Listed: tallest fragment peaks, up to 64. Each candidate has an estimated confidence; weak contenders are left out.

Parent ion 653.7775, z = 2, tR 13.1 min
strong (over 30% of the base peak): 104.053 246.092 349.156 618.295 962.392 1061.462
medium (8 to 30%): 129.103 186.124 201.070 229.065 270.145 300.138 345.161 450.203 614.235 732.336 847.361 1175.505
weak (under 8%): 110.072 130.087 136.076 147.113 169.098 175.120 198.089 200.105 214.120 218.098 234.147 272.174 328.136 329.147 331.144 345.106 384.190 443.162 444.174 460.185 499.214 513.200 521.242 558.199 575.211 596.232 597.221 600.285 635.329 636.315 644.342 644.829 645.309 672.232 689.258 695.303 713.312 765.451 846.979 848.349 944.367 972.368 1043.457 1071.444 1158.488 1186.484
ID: MHDLEDNGYGR
Confidence in the match: 60%
Not ruled out: none close
Neutral mass: 1305.540 Da
Fragment assignments:
mz,ion
175.120,y1
1175.505,y10
1158.488,y10-NH3
558.199,b10-NH3^2
104.053,imm(M)
110.072,imm(H)
136.076,imm(Y)

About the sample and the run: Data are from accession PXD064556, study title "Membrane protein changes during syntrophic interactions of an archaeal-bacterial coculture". Species in the dataset: Nitratidesulfovibrio vulgaris str. Hildenborough and Methanococcus maripaludis S2. Digestion protease: trypsin. Instrument used: Orbitrap Exploris 480. Fragmentation used: HCD.